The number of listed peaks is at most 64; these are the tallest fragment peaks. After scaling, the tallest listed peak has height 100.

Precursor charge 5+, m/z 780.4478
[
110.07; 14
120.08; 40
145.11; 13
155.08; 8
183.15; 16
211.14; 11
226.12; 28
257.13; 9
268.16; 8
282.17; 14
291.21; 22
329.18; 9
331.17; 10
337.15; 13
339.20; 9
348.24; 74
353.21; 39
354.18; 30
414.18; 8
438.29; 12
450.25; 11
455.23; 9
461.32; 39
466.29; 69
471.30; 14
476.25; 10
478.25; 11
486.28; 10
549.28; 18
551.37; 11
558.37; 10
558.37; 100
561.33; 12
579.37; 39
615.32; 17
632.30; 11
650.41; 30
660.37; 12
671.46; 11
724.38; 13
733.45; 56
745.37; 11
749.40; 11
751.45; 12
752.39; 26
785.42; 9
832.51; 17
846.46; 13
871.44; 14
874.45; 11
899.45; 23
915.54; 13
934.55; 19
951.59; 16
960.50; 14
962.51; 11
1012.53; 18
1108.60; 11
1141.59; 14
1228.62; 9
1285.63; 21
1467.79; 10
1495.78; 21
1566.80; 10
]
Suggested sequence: [+144.1021]-HAIIATVTPQQPLPGIAFEHFLESGPLAFLPIGK[+144.1021] (confidence 90%)
Mods: an iTRAQ 4-plex tag on the N-terminus and an iTRAQ 4-plex tag on K34
Molecular formula: C180[13C]6H289N43[15N]2O46
Precursor mass error: +5.8 ppm
Bonds covered: 12 of 33
Taxon: Acidithiobacillus ferrooxidans
Stretches of unproven order: V7-T8, P9-F29
Explained peaks:
m/z 291.21: y1
m/z 348.24: y2
m/z 461.32: y3
m/z 558.37: y4
m/z 671.46: y5
m/z 282.17: b1
m/z 353.21: b2
m/z 466.29: b3
m/z 579.37: b4
m/z 650.41: b5
m/z 751.45: b6
m/z 951.59: b8
m/z 733.45: b6-18
m/z 832.51: b7-18
m/z 438.29: a3
m/z 155.08: int PG
m/z 211.14: int PL
m/z 226.12: int PQ
m/z 339.20: int QPL
m/z 354.18: int PQQ
m/z 455.23: int TPQQ
m/z 471.30: int FLPI
m/z 120.08: imm. F
m/z 145.11: intact tag

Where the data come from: The sample derives from Acidithiobacillus ferrooxidans ATCC 53993. Sample conditions: strain: ATCC 53993; material: cells; itraq mix: control (114), adapted to 100 mM CdSO4 (115), 60 min shock in 75 mM CdSO4 (116). Protein cleavage by trypsin. Data were collected on TripleTOF 5600.